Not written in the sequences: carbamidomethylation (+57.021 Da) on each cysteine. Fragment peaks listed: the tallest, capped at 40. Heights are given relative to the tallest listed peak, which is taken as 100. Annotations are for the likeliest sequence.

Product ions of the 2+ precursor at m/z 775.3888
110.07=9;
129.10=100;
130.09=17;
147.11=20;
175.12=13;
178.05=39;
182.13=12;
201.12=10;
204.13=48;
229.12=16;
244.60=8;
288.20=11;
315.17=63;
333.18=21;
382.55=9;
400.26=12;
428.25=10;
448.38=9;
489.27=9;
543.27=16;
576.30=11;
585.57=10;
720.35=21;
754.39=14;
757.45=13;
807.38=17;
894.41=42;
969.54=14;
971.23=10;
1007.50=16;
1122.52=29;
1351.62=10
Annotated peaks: 129.10 y1-18, 315.17 b3, 204.13 y2, 894.41 y10, 1122.52 y12, 720.35 y8, 333.18 y3, 147.11 y1, 807.38 y9, 130.09 y1-17, 543.27 b5, 229.12 internal DI, 1007.50 y11, 400.26 a4, 182.13 b2-18, 576.30 y6, 428.25 b4, 201.12 internal LS, 489.27 y5
Best match: KADIDLSSGSSGVEGK (confidence 0.99)
PTMs: none
Molecular formula: C63H108N18O27
Share of listed intensity explained: 74%
Protein: ubiquitinyl hydrolase 1 (Otud4, A0ABK0LA32)
Location: 938-953
Taxon: Rattus norvegicus

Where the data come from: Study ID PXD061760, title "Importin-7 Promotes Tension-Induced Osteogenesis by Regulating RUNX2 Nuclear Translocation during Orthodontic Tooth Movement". The sample was prepared from Rattus norvegicus. Sample details: material: bone marrow mesenchymal stem cells (lysate); pull-down: anti-IPO7 antibody; extract: immunoprecipitate. Enzyme: trypsin. Tandem mass spectra were obtained on Q Exactive. The software merged each recognised isotope cluster into one peak at charge 1.